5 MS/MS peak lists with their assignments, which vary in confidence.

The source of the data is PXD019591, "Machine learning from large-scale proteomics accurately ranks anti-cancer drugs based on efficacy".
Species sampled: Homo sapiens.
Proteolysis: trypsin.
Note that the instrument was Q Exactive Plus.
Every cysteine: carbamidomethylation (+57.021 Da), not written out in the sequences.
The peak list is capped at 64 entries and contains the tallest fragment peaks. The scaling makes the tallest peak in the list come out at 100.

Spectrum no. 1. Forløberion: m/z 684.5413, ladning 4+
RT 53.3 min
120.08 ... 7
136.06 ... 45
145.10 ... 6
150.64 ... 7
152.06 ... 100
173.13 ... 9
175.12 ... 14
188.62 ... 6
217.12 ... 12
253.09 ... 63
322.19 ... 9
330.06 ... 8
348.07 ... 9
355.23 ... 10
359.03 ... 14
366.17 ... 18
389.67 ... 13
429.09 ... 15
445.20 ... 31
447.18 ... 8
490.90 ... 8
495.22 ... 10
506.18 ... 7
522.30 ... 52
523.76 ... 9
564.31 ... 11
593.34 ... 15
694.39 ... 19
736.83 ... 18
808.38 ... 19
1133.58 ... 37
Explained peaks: y1 = 175.12, y2 = 322.19, y4 = 522.30, y5 = 593.34, y6 = 694.39, y10 = 1133.58, y14++ = 808.38, b2 = 253.09, b3 = 366.17, b4 = 495.22, b7-H3PO4++ = 389.67, b8-H3PO4++ = 447.18, immonium F = 120.08
Best match: DHIEVS[Phospho]DDEDETHPNIDTASLFR (98%)
PTMs: phosphorylation on S6; Explained intensity: 47%

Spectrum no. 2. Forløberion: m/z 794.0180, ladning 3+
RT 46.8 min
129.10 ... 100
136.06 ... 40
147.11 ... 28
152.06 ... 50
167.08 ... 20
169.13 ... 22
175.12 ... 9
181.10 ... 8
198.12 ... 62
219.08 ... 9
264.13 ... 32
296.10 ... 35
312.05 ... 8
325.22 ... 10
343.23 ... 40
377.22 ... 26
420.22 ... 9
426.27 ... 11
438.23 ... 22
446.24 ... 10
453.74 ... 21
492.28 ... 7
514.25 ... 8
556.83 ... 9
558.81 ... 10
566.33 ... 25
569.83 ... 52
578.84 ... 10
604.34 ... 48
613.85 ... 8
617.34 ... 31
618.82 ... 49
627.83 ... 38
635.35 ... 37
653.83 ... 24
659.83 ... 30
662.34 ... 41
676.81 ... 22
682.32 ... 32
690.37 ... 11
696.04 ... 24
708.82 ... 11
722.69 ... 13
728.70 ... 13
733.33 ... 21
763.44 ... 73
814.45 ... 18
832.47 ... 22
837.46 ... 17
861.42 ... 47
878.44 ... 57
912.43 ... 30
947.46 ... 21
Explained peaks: y1 = 147.11, y3 = 343.23, y6 = 682.32, y8 = 878.44, y12++ = 676.81, b2 = 296.10, b7 = 733.33, b8 = 861.42, y1-H2O = 129.10, y3-H2O = 325.22, y4-H3PO4 = 426.27, y9-H3PO4 = 947.46, y12-H3PO4++ = 627.83, b2-H3PO4 = 198.12, b7-H3PO4 = 635.35, b8-H3PO4 = 763.44, b10-H3PO4++ = 514.25, PSGPV internal = 438.23, PSGPVK internal = 566.33
Best match: KS[Phospho]PSGPVKS[Phospho]PPLS[Phospho]PVGTT[Phospho]PVK (90%); KS[Phospho]PSGPVKS[Phospho]PPLS[Phospho]PVGT[Phospho]TPVK (5%)
PTMs: phosphorylation on S2, phosphorylation on S9, phosphorylation on S13 and phosphorylation on T18; Explained intensity: 48%

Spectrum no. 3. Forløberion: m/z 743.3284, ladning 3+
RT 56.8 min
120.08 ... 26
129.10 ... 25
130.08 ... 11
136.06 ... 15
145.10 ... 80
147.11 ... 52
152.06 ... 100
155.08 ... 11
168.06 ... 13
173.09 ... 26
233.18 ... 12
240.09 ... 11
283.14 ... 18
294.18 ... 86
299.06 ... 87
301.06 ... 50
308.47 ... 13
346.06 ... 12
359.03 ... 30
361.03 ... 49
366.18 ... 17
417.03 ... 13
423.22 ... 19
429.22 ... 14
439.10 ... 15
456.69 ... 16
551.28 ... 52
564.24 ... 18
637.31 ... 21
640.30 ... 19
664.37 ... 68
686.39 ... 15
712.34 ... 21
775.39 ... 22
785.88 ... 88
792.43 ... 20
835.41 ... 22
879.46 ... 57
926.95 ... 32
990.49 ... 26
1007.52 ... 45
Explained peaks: y1 = 147.11, y2 = 294.18, y3 = 423.22, y4 = 551.28, y5 = 664.37, y6 = 792.43, y1-H2O = 129.10, y1-NH3 = 130.08, y6-NH3 = 775.39, immonium F = 120.08
Best match: ANSNVFSMFEQT[Phospho]QIQEFK (70%); ANSNVFS[Phospho]MFEQTQIQEFK (10%); ANS[Phospho]NVFSMFEQTQIQEFK (10%)

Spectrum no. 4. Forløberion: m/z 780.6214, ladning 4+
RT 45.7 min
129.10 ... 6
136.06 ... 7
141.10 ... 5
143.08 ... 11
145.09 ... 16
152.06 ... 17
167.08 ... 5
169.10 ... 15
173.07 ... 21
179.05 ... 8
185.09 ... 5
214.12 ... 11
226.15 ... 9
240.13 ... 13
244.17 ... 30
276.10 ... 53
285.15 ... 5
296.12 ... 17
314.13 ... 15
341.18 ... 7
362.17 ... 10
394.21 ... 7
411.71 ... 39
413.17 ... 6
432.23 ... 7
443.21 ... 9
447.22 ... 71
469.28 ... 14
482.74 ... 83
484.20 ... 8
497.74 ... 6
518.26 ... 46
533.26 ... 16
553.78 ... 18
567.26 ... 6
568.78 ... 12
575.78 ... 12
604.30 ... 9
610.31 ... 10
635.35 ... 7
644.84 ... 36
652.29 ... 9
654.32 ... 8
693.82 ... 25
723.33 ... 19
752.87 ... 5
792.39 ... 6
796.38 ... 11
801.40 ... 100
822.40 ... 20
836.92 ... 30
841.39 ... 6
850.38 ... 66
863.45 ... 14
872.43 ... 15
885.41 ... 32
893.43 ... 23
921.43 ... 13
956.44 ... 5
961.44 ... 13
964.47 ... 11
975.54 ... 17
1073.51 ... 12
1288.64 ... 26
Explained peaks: y2 = 244.17, y4 = 469.28, y9 = 1073.51, y12++ = 693.82, y15++ = 850.38, y15+++ = 567.26, y17++ = 921.43, b4 = 341.18, y1-H2O = 129.10, y2-H2O = 226.15, y6-H3PO4 = 635.35, y9-H3PO4 = 975.54, y12-H3PO4++ = 644.84, y14-H3PO4++ = 752.87, y15-H3PO4++ = 801.40, y15-H2O++ = 841.39, y16-H3PO4++ = 836.92, y17-H3PO4++ = 872.43, b5-H2O = 394.21, AAA internal = 214.12, APA internal = 240.13, AAAA internal = 285.15, PSE-H2O internal = 296.12, PSE internal = 314.13, PAED internal = 413.17, PAEDA internal = 484.20
Best match: TAPAAPAEDAVAAAAAAPSEPSEPSRPS[Phospho]PQPK (85%)
PTMs: phosphorylation on S28; Explained intensity: 41%

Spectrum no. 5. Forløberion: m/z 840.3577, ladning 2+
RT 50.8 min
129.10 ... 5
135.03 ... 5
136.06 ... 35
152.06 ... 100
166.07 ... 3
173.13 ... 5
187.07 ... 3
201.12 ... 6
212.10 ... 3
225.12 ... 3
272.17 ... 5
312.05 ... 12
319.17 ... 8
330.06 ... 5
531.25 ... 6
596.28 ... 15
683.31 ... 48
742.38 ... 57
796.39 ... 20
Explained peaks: y3 = 319.17, y6 = 596.28, y7 = 683.31, y8 = 796.39, b2 = 201.12, a2 = 173.13
Best match: ISIGGGS[Phospho]CAISGGYGSR with an M+1 precursor (85%)
PTMs: phosphorylation on S7; Explained intensity: 29%